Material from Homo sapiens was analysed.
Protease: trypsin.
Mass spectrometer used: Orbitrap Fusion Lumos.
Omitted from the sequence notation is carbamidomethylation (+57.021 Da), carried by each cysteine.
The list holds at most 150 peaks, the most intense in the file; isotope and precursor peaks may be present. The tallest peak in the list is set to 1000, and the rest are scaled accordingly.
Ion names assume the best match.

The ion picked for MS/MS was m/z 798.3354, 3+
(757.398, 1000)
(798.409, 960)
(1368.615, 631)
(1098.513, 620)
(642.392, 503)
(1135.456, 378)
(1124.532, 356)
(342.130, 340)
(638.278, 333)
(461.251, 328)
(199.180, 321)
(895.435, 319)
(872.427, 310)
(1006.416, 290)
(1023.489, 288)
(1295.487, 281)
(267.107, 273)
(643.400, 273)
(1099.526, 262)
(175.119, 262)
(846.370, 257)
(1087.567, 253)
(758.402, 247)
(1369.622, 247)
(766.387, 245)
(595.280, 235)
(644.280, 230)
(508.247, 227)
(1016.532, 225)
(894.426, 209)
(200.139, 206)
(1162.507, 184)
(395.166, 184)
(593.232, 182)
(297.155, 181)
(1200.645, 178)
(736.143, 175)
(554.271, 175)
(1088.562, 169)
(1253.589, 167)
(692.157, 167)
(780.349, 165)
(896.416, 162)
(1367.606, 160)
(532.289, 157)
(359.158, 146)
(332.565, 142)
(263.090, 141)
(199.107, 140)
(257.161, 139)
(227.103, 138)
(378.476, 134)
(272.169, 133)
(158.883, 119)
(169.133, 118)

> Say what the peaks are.
ion	m/z
y3 +WQK	461.251
y4 +A	532.289
y6 +PQ	757.398
y7 +D	872.427
y9 +PE	1098.513
b5	554.271
b7 +EY	846.370
b8 +C	1006.416
b9 +E	1135.456
b10 +C	1295.487
y2-H2O	257.161
PQA internal	297.155
PED internal	342.130
YHEY internal	593.232
PEDPQA internal	638.278
y6+i	758.402
y9+i	1099.526

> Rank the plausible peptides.
GPVYHEYCECPEDPQAWQK, confident